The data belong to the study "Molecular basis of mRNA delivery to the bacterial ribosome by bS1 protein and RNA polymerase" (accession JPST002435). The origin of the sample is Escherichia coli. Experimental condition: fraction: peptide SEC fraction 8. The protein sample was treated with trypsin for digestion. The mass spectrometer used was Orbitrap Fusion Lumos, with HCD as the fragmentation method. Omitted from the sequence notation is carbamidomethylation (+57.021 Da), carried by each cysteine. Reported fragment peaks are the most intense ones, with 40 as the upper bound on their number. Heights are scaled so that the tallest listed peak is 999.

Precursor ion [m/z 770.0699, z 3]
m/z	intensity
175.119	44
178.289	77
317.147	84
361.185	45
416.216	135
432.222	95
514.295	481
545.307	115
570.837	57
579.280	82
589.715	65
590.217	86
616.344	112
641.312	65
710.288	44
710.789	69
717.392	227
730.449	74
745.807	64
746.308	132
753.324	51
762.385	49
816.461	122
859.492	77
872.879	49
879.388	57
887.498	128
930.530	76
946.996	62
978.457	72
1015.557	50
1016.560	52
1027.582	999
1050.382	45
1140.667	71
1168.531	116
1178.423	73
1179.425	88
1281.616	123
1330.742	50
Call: STQVYGQDVW[Trp->Kynurenin]LPAETLDLIR
How sure: probable
Theoretical neutral mass: 2307.1747 Da
Mass error: +5.7 ppm
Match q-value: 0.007
Protein match: Isocitrate dehydrogenase [NADP] (icd, P08200)
Taxon: Escherichia coli
Measured neutral mass: 2307.188 Da
Order taken from the database: S1-Q3, G6-D8, T15-I19
Ion assignments:
y1: 175.119
b3: 317.147
b4: 416.216
y9++: 514.295
y10++: 570.837
b5: 579.280
y6: 730.449
y7: 859.492
b8: 879.388
y8: 930.530
y16++: 946.996
b9: 978.457
y9: 1027.582
y10: 1140.667
b10: 1168.531
b11: 1281.616
y11: 1330.742